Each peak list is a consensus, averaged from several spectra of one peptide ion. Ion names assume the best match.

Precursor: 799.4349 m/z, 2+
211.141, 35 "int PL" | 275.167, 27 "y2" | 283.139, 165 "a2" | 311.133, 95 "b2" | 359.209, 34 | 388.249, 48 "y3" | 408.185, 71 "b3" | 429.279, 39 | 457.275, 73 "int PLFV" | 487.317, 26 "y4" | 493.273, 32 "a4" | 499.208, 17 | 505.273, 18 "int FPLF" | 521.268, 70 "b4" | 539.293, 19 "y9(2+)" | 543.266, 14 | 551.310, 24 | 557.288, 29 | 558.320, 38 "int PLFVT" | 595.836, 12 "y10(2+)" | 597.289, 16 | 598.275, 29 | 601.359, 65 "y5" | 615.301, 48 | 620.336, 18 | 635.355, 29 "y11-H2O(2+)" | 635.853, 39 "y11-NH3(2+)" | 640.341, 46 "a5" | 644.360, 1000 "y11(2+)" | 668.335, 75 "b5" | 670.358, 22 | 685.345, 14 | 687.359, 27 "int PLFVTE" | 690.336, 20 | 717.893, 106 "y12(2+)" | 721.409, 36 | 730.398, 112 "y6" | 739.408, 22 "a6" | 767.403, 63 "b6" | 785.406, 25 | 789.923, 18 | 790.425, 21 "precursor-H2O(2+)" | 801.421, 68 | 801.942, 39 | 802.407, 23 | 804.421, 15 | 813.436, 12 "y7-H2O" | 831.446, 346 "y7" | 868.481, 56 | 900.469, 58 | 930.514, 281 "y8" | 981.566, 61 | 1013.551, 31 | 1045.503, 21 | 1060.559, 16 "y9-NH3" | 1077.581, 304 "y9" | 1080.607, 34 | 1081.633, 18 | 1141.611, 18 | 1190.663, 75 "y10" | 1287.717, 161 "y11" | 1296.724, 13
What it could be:
  YFPLFVTENVLQK, confident, 99%
Modified residues: none
Calculated mass: 1596.8552 Da
Bond coverage: 11 of 12
Stretches of unproven order: Q12-K13

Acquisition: Organism(s): Zea mays. Ions fragmented via CID.